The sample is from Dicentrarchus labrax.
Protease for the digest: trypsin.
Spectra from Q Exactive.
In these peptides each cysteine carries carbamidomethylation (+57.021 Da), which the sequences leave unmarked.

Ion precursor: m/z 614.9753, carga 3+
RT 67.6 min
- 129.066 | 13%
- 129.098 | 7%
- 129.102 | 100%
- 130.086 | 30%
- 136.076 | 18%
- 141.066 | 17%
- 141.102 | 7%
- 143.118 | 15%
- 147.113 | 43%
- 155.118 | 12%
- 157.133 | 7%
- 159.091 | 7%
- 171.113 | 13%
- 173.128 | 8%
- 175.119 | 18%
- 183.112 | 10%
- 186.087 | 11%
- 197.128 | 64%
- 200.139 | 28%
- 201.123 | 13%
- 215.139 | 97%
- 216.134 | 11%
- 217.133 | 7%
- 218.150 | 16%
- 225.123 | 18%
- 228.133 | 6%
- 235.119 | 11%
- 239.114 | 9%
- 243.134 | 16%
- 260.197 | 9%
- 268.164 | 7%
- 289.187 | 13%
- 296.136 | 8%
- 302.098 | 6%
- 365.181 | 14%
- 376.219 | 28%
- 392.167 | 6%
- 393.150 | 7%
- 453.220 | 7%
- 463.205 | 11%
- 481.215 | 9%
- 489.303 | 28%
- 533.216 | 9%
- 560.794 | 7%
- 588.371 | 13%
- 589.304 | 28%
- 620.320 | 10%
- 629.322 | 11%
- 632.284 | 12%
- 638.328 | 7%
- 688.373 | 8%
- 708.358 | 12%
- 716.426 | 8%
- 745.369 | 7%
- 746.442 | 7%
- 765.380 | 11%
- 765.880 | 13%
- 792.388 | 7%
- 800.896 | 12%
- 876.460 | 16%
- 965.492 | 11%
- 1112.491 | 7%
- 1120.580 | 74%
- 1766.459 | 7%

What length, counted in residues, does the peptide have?
The peptide is 17 residues long.

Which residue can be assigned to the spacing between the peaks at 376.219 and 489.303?
The residue mass of leucine or isoleucine (L/I) is 113.084, which matches the gap of 113.084.

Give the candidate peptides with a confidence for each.
ELANGTHPFCQVLSAAK
Est. probability: 99%
Next best: none in contention

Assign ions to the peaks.
129.102 = y1-H2O, 215.139 = a2, 1120.580 = y10, 147.113 = y1, 130.086 = y1-NH3, 200.139 = y2-H2O, 376.219 = y4, 489.303 = y5, 225.123 = b2-H2O, 876.460 = y8, 243.134 = b2, 218.150 = y2, 289.187 = y3, 765.880 = y14++ isotope, 588.371 = y6, 201.123 = y2-NH3, 708.358 = y13++, 632.284 = int. PFCQV, 800.896 = y15++, 629.322 = y11++, 235.119 = int. HP, 765.380 = y14++, 186.087 = int. AN, 620.320 = y11-H2O++, 533.216 = int. PFCQ, 239.114 = int. TH, 716.426 = y7, 296.136 = int. GTH, 792.388 = y15-NH3++, 560.794 = y10++, 745.369 = int. PFCQVL, 228.133 = int. QV

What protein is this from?
NADH-ubiquinone oxidoreductase 75 kDa subunit, mitochondrial (A0A8C4P134), residues 471 to 487; number of other genes with the same peptide: 1.

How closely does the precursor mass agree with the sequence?
With a calculated m/z of 614.9771, the error comes to -2.9 ppm.

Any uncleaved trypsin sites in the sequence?
No missed cleavages.

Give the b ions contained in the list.
b2.